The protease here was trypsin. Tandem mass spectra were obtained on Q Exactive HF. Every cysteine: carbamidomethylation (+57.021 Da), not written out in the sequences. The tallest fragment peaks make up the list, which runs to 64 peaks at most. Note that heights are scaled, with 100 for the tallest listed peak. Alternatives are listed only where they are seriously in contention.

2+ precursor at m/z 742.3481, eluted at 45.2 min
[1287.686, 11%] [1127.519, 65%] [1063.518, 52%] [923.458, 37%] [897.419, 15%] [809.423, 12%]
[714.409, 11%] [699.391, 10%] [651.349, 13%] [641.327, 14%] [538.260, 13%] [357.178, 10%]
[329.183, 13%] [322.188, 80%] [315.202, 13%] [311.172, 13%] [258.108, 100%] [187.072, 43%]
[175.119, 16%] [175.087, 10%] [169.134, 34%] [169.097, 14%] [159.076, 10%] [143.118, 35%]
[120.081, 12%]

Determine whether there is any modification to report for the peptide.
Yes. On the peptide: oxidation on M6.

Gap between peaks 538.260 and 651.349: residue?
Gap of 113.089 observed, consistent with residue mass 113.084 for leucine or isoleucine (L/I).

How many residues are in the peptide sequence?
The peptide is 14 residues long.

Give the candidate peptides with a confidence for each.
ADAVGM[Oxidation]NGTLTDFR, probability 99%

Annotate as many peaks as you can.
{"120.081": "Imm-F", "159.076": "a2", "175.119": "y1", "187.072": "b2", "258.108": "b3", "322.188": "y2", "329.183": "a4", "357.178": "b4", "538.260": "y4", "651.349": "y5", "809.423": "y7", "923.458": "y8", "1063.518": "y10-CH4SO", "1127.519": "y10"}